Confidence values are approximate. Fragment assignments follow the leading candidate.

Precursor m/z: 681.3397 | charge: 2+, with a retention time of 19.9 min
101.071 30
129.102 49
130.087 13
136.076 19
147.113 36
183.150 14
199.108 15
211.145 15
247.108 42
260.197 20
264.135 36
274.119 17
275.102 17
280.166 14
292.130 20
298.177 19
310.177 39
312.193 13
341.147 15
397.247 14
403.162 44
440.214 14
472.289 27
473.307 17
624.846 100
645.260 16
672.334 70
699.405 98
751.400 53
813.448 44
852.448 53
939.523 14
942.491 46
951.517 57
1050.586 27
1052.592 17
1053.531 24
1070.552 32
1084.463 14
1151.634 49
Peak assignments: y1 at 147.113; y2 at 260.197; y4 at 473.307; y6 at 699.405; y7 at 813.448; y8 at 942.491; y9 at 1070.552; b2 at 292.130; y1-H2O at 129.102; y1-NH3 at 130.087; y9-NH3 at 1053.531; b2-H2O at 274.119; b2-NH3 at 275.102; b3-NH3 at 403.162; b5-H2O at 645.260; b9-H2O at 1084.463; a1 at 101.071; a2 at 264.135; parent-H2O++ at 672.334; internal-ENP at 341.147; internal-PENV at 440.214; imm Y at 136.076
Call: QYQENPENVLK
Confidence: near certain
Mods: none | Chemical formula: C59H92N16O21 | Error: +1.9 ppm | Matched intensity: 54% | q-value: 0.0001 | Protein's organism: Methanococcus maripaludis | Order not shown by the fragments: Q1-Y2, P6-E7, N8-V9

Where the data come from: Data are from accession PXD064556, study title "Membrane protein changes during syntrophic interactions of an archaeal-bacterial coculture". Organisms in this study: Nitratidesulfovibrio vulgaris str. Hildenborough and Methanococcus maripaludis S2. Recorded for this sample: treatment: monoculture; material: whole cells; medium: CCMA medium, anaerobic, 37 °C; time: stationary phase. Enzyme used for proteolysis: trypsin. Tandem mass spectra were obtained on Orbitrap Exploris 480 by means of HCD fragmentation.